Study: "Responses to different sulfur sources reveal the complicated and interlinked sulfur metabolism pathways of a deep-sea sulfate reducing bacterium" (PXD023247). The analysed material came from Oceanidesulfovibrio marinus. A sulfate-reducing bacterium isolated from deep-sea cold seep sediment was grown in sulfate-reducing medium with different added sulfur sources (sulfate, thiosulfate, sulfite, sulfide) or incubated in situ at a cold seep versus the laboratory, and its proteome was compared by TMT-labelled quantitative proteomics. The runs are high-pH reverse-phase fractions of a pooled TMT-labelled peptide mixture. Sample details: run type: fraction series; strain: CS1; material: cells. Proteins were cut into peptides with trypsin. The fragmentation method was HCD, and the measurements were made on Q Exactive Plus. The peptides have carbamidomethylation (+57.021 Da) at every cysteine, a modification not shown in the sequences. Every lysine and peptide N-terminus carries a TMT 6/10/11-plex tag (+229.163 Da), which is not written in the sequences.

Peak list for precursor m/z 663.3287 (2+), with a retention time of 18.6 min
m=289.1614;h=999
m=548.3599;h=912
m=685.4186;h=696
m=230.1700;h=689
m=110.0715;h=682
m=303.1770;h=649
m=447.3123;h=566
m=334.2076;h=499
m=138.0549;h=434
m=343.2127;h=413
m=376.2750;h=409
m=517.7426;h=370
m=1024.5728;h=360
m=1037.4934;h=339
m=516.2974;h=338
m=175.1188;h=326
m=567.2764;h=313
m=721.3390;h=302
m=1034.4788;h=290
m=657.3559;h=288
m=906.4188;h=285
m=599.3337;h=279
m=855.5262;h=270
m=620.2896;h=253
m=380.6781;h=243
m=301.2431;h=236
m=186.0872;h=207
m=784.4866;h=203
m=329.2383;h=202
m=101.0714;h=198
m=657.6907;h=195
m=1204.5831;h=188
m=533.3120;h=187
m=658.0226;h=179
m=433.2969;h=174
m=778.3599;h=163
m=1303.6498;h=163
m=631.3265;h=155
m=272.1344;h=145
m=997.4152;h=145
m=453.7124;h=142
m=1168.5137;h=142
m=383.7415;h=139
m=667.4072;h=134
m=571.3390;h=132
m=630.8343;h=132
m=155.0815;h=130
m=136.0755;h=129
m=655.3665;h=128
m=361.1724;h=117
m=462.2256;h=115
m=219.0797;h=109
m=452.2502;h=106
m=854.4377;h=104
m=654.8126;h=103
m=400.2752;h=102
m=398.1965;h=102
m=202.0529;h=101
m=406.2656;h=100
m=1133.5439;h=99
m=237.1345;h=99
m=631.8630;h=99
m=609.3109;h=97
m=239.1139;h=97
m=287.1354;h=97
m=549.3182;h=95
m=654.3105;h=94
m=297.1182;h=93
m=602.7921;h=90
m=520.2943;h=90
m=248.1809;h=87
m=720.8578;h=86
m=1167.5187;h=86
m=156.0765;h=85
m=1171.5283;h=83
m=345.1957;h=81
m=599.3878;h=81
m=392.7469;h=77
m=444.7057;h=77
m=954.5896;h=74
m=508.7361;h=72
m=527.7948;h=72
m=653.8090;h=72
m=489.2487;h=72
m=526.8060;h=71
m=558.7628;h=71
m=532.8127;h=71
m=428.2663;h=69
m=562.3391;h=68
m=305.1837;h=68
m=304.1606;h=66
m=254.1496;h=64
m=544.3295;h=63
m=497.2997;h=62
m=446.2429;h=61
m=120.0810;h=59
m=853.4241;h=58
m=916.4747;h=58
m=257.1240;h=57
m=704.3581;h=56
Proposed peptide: VAGCSFADNR
Estimated confidence: very likely
PTMs: only the fixed ones | Chemical formula: C52[13C]4H89N16[15N]O18S | Monoisotopic mass: 1324.6397 Da | Error: +2.4 ppm | Bond coverage: 5 of 9 | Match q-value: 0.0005
Labelled peaks: 175.12 is y1 +R | 289.16 is y2 +N | 997.42 is y9 | 329.24 is b1 +V | 400.28 is b2 +A | 704.36 is b5 +GCS | 1037.49 is b8 +FAD | 272.13 is y2-NH3 | 301.24 is a1 | 654.81 is parent-NH3++ | 120.08 is immonium F | 230.17 is cleaved tag